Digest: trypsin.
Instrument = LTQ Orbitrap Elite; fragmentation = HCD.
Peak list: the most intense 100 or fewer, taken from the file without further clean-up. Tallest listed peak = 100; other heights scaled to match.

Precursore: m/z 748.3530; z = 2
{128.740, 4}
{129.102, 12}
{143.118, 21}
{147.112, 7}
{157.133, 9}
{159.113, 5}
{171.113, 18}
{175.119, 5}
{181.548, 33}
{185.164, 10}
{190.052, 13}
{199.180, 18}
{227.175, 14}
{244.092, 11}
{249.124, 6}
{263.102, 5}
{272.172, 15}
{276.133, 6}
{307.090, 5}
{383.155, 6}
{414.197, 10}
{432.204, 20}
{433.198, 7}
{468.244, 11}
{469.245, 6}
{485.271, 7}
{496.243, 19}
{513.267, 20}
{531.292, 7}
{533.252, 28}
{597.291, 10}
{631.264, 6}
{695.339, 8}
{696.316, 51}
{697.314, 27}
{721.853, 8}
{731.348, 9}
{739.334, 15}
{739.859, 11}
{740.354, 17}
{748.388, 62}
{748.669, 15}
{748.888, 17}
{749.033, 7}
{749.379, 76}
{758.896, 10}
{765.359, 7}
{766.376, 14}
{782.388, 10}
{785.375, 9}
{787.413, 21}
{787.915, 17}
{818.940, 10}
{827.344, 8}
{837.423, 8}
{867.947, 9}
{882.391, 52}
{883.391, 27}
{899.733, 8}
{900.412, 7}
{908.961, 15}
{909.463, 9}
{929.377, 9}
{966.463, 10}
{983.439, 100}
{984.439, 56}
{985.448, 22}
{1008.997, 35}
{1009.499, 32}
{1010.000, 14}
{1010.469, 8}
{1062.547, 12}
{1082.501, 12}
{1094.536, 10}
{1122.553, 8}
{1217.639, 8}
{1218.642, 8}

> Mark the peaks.
175.119: y(1); 272.172: y(2); 432.204: y(3); 533.252: y(4); 696.316: y(5); 882.391: y(6); 983.439: y(7); 1082.501: y(8); 171.113: b(2); 414.197: b(4); 513.267: b(5); 496.243: b(5)-NH3; 597.291: b(6)-NH3; 782.388: b(7)-H2O; 143.118: a(2); 485.271: a(5); 244.092: internal EN; 697.314: y(5) 13C; 883.391: y(6) 13C; 984.439: y(7) 13C; 985.448: y(7) 13C2

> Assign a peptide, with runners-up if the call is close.
- GLENVTWYTC[Carbamidomethyl]PR - 99%